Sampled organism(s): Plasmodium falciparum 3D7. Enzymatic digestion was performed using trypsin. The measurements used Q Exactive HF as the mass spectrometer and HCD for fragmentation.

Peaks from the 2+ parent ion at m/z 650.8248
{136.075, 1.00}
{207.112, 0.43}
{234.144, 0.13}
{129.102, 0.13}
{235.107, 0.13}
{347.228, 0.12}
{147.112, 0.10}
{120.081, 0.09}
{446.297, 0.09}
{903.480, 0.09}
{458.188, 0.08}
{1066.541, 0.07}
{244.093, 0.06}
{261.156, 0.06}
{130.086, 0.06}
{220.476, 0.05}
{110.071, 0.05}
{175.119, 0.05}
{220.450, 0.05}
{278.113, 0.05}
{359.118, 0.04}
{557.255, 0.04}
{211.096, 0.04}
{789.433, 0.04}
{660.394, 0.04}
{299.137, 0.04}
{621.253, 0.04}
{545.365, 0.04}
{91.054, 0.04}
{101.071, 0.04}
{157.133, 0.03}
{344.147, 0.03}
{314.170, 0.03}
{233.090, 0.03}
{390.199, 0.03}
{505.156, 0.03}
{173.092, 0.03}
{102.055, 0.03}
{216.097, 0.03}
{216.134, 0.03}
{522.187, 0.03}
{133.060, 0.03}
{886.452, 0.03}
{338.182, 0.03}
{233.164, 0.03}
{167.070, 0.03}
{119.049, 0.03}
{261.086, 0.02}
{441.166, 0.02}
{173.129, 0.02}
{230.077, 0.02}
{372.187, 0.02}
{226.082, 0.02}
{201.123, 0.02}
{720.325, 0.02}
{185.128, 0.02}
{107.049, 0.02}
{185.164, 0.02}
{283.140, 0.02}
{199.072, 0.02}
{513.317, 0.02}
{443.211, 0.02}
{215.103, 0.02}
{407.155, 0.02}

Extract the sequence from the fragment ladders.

The precursor's neutral mass is 1299.635 Da, given m/z 650.8248 and charge 2+.

The y series goes from the C-terminus, and its starting value is water plus a proton (19.018):
y1 147.112: +128.094 = K
y2 234.144: +87.032 = S
y3 347.228: +113.084 = L/I
y4 446.297: +99.069 = V
y5 545.365: +99.068 = V
y6 660.394: +115.029 = D
y7 789.433: +129.039 = E
y8 903.480: +114.047 = N
y9 1066.541: +163.061 = Y
The gap from the last y ion to the whole peptide (MH+) is 234.10, which corresponds to tentatively A + Y, or F + S, or H + P, order unknown

Putting the steps together: [gap 234.10]YNEDVVLSK. This is not a full sequence. Leu and Ile weigh the same, so both are written L.

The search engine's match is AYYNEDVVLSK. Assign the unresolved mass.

AY weighs 234.100, for the gap of 234.10.
The peptide's calculated mass is 1299.635 Da.

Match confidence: almost certain
Peak annotations: {"136.075": "imm Y", "207.112": "a2", "234.144": "y2", "129.102": "y1-H2O", "235.107": "b2", "347.228": "y3", "147.112": "y1", "446.297": "y4", "903.480": "y8", "458.188": "internal NEDV", "1066.541": "y9", "244.093": "internal NE", "130.086": "y1-NH3", "278.113": "internal YN", "359.118": "internal NED", "789.433": "y7", "660.394": "y6", "545.365": "y5", "344.147": "internal EDV", "314.170": "internal DVV", "102.055": "imm E", "216.097": "internal NE-CO", "216.134": "y2-H2O", "886.452": "y8-NH3", "173.129": "internal LS-CO", "226.082": "internal NE-H2O", "201.123": "internal LS", "443.211": "internal EDVV", "215.103": "internal DV", "407.155": "internal YNE"}